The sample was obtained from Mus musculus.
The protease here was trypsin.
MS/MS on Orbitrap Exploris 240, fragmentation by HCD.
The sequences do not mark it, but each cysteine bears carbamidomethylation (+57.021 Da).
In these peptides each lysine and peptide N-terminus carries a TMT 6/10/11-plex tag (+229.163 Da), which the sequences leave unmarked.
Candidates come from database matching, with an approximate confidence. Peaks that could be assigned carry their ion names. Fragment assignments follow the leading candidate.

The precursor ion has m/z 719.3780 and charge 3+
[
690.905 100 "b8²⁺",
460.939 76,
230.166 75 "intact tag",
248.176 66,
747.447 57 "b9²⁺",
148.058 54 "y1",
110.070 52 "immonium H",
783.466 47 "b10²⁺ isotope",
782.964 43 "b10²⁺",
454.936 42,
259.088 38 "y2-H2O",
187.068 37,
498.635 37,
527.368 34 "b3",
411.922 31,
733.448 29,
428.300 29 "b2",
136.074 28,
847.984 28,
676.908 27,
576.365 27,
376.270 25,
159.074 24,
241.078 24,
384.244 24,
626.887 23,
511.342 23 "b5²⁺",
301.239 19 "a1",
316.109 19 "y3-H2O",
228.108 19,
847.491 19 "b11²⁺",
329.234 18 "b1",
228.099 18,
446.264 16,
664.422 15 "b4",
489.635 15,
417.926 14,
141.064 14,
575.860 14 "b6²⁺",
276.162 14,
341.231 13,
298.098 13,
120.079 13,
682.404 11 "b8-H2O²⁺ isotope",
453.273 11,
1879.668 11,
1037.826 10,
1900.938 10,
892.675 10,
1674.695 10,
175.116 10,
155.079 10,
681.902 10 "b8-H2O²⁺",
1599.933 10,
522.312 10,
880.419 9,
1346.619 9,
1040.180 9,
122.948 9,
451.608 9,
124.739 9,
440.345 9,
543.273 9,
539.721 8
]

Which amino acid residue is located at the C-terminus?
E, that is, glutamate.

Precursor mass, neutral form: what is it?
2155.112 Da [(m/z − 1.00728) × 3].

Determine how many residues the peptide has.
Peptide length = 15 residues.

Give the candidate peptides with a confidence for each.
  VVVHKETELAEEGEE, probability 99%

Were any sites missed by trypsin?
1 skipped, after K5.

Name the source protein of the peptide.
Band 4.1-like protein 2 (Epb41l2, O70318), residues 974 to 988.

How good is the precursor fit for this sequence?
Error in ppm: -13.6 (calculated m/z 719.3878).

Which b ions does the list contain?
b1, b2, b3, b4, b5, b6, b8, b9, b10 and b11.